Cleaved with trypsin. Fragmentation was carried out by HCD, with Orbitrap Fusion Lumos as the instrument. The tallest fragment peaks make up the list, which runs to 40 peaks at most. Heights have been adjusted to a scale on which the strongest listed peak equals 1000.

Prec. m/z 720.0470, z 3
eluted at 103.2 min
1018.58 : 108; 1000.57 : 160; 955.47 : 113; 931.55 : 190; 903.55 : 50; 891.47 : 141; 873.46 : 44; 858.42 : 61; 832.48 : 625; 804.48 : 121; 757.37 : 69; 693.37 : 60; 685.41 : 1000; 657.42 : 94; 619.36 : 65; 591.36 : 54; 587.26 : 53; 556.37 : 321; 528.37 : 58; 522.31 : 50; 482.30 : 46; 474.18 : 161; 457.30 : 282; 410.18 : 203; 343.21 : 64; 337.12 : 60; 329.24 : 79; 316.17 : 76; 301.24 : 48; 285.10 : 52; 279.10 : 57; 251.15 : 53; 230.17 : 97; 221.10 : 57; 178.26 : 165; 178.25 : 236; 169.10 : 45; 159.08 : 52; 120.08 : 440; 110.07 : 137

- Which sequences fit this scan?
  [TMT6plex]-VQVEFVSANPTGLLHM[Oxidation]GN (0.98)

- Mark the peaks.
  110.07 is imm H; 120.08 is imm F; 159.08 is int. SA; 230.17 is cleaved tag; 251.15 is int. LH; 285.10 is int. HM[Oxidation]; 301.24 is a1; 329.24 is b1; 337.12 is y3; 410.18 is y4-CH4SO; 457.30 is b2; 474.18 is y4; 482.30 is int. PTGLL; 528.37 is a3; 556.37 is b3; 587.26 is y5; 619.36 is int. PTGLLH; 657.42 is a4; 685.41 is b4; 693.37 is y7-CH4SO; 757.37 is y7; 804.48 is a5; 832.48 is b5; 858.42 is y8; 891.47 is y9-CH4SO; 903.55 is a6; 931.55 is b6; 955.47 is y9; 1000.57 is b7-H2O; 1018.58 is b7

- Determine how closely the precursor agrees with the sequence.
  The computed m/z is 720.0437; the error is therefore +4.6 ppm.

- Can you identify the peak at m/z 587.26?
  The peak at m/z 587.26 is y5: the last 5 residues (LHMGN), charge 1+.

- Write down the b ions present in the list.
  b1, b2, b3, b4, b5, b6 and b7.

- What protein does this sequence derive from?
  Arginine--tRNA ligase (argS, B8FZ89), residues 128 to 145.